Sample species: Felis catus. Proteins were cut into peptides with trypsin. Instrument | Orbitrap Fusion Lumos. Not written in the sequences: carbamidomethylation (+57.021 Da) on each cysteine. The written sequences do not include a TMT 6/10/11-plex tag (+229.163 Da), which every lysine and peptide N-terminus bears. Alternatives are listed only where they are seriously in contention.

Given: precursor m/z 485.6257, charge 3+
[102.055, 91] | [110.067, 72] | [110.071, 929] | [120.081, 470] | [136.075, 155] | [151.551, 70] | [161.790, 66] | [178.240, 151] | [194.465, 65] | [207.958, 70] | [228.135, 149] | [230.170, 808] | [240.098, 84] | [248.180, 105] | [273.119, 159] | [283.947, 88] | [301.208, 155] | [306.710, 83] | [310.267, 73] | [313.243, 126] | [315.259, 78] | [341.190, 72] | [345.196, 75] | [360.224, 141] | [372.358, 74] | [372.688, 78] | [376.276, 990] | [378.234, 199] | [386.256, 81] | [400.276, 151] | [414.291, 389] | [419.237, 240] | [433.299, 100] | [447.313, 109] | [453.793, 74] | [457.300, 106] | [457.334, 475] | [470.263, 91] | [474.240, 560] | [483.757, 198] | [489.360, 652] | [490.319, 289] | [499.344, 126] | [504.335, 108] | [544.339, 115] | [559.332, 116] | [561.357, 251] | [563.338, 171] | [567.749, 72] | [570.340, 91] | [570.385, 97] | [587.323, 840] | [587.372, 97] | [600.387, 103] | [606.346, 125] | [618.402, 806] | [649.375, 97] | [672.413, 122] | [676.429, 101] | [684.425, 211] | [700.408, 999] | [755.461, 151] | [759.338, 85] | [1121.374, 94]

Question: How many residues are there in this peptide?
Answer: Length: 8 residues.

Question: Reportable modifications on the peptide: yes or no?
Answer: No, nothing to report.

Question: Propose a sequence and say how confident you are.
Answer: DELIHELK (high)

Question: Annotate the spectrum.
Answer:
imm. E	102.055
imm. H	110.071
intact tag	230.170
b(1)	345.196
y(1)	376.276
y(4) 2+	378.234
b(5) 2+	419.237
b(2)	474.240
b(6) 2+	483.757
y(2)	489.360
a(3)	559.332
b(3)	587.323
y(3)-H2O	600.387
y(3)	618.402
a(4)	672.413
b(4)	700.408
y(4)	755.461

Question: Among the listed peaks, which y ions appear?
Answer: y1, y2, y3 and y4.

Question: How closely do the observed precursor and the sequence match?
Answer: We calculate m/z 485.6255, so the error is +0.4 ppm.

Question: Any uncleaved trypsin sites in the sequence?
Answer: The peptide contains none.